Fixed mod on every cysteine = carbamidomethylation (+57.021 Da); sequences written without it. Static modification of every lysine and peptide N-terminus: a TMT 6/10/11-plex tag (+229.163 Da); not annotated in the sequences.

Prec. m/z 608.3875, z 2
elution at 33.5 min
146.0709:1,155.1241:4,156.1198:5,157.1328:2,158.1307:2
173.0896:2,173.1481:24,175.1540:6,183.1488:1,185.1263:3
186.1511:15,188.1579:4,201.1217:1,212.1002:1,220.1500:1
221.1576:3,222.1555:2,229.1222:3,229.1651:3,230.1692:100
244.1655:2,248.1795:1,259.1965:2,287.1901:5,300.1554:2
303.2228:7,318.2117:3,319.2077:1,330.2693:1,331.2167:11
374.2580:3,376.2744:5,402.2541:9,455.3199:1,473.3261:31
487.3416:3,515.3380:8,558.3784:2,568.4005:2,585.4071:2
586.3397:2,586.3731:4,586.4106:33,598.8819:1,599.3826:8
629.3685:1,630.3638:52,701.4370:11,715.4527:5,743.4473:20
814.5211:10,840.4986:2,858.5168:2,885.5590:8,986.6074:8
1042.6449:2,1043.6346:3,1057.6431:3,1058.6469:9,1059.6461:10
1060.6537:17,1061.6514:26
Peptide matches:
1) TALDLPK, high
Mods: only the fixed ones
Monoisotopic mass: 1214.7640 Da
Error: -2.9 ppm
Intensity explained: 64%
Cleavages seen: 6 of 6
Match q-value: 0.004
Ion assignments:
int AL-CO 157.1328
int AL 185.1263
whole tag 230.1692
int ALD 300.1554
a(1) 303.2228
b(1) 331.2167
a(2) 374.2580
y(1) 376.2744
b(2) 402.2541
y(2)-H2O 455.3199
y(2) 473.3261
a(3) 487.3416
b(3) 515.3380
y(3)-H2O 568.4005
y(3) 586.4106
prec-H2O^2 599.3826
b(4) 630.3638
y(4) 701.4370
a(5) 715.4527
b(5) 743.4473
y(5) 814.5211
b(6) 840.4986
y(6) 885.5590

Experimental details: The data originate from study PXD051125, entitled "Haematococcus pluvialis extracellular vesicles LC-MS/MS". Sample conditions: organism: Haematococcus pluvialis; material: extracellular vesicles from culture medium; treatment: high light (350 µmol/m2/s) and sodium acetate (45 mM) stress; extract: exosome protein extraction kit, tryptic peptides; method: TMT labelling, HPLC fractionation, LC-MS/MS. Peptides were produced with trypsin as the protease.